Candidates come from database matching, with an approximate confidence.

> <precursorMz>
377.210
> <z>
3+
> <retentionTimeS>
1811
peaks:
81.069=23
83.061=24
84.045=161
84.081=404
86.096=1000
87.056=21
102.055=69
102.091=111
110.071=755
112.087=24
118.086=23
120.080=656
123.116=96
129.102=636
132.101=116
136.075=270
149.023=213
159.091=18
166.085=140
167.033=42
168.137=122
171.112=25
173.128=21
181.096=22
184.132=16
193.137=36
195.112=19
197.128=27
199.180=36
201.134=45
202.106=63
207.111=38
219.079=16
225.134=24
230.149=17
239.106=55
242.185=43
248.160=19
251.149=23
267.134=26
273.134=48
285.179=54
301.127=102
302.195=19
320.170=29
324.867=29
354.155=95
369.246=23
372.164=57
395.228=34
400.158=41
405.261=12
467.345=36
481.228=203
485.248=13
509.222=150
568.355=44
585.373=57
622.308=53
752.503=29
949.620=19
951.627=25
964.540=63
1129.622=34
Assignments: 166.085 [y(1)+] | 267.134 [y(2)+] | 395.228 [y(3)+] | 301.127 [b(2)+] | 372.164 [b(3)+] | 509.222 [b(4)+] | 622.308 [b(5)+] | 964.540 [b(8)+] | 302.195 [y(5)-H2O++] | 354.155 [b(3)-H2O+] | 273.134 [a(2)+] | 481.228 [a(4)+] | 230.149 [internal-KT] | 242.185 [internal-IK] | 251.149 [internal-HL] | 485.248 [internal-YAHL] | 84.081 [Imm-K-NH3] | 86.096 [Imm-L/I] | 110.071 [Imm-H] | 120.080 [Imm-F] | 136.075 [Imm-Y]
Best candidate: HYAHLIKTF [99%]
Chemical formula: C55H80N14O12
Theoretical neutral mass: 1128.6080 Da
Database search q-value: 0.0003
Protein: Dedicator of cytokinesis protein 1 (DOCK1, Q14185)
Taxon: Homo sapiens
Neutral mass: 1128.608 Da
Residues the ladder does not order: H1-Y2

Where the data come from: The sample analysed here came from Homo sapiens. Immunopeptidomics study profiling the HLA class I ligandome (peptides presented by HLA class I) of the colorectal cancer cell line HCT15 carrying beta-2-microglobulin (HCT15/b2m). HLA class I complexes were immunoprecipitated with the W6/32 antibody and the eluted peptides analysed by LC-MS/MS; a single run is deposited. These peptides were analyzed without prior protease digestion. The instrument in this experiment was Q Exactive.